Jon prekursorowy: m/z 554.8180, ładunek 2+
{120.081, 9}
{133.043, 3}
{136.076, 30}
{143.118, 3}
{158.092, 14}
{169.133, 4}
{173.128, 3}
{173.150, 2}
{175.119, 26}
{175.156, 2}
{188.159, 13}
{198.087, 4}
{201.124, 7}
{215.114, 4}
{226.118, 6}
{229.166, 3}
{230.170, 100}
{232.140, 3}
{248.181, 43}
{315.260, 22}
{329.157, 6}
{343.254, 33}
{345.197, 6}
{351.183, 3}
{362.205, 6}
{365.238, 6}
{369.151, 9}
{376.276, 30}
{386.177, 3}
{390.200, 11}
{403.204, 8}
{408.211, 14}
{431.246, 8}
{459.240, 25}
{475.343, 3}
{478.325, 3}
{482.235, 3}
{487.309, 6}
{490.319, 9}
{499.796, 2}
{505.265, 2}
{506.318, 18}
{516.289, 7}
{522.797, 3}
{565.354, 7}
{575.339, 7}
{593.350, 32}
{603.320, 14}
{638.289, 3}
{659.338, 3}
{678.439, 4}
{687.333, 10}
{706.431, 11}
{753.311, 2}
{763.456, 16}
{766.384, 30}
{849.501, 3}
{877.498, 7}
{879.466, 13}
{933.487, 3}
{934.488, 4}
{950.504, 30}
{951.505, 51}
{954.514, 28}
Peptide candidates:
1. [+229.1629]-LYSLGNGR, very high, 99%
Modified residues: a TMT 6/10/11-plex tag on the N-terminus; Chemical formula: C46[13C]4H82N13[15N]O14; Theoretical neutral mass: 1107.6239 Da; Intensity explained: 51%; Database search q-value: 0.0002; From protein: 2',3'-cyclic-nucleotide 3'-phosphodiesterase (CNP, P09543); Location: 372-379; Observed mass: 1107.621 Da; Order not shown by the fragments: none
Peak assignments: 175.119 (y1), 232.140 (y2), 403.204 (y4), 516.289 (y5), 603.320 (y6), 766.384 (y7), 343.254 (b1), 506.318 (b2), 593.350 (b3), 706.431 (b4), 763.456 (b5), 877.498 (b6), 158.092 (y1-17), 215.114 (y2-17), 329.157 (y3-17), 386.177 (y4-17), 575.339 (b3-18), 315.260 (a1), 478.325 (a2), 565.354 (a3), 678.439 (a4), 849.501 (a6), 136.076 (immonium Y), 230.170 (cleaved tag)

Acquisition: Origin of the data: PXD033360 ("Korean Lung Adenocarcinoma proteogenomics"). Organism: Homo sapiens. Conditions of this sample: material: lung tissue; clinical group: never-smoker lung adenocarcinoma without EGFR or ALK alteration; extract: tryptic peptides, high-pH reversed-phase fraction, global proteome; fraction: 16. Protease for the digest: trypsin. The fragmentation method was HCD, and the measurements were made on Q Exactive.